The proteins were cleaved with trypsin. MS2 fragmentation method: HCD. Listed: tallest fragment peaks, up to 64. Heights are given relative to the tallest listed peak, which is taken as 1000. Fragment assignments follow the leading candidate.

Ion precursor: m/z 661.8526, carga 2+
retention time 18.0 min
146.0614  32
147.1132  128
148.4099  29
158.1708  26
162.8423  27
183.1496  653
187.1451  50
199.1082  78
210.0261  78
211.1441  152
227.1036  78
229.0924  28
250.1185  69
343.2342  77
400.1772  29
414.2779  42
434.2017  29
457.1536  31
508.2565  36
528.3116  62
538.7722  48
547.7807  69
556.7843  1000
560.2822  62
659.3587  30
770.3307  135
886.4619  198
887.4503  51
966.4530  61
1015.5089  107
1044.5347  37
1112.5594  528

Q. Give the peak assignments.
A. y1 (147.1132); y3 (343.2342); y5 (528.3116); y8 (886.4619); y9 (1015.5089); y9^2 (508.2565); y10 (1112.5594); y10^2 (556.7843); b2 (211.1441); y10-18^2 (547.7807); a2 (183.1496); internal PE-28 (199.1082); internal PE (227.1036); internal PEDD (457.1536)

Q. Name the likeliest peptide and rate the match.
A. {"PIPEDDKNAPVK": 0.99}

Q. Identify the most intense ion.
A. The ion y10^2 gives the peak at m/z 556.7843; it corresponds to the last 10 residues (PEDDKNAPVK), charge 2+.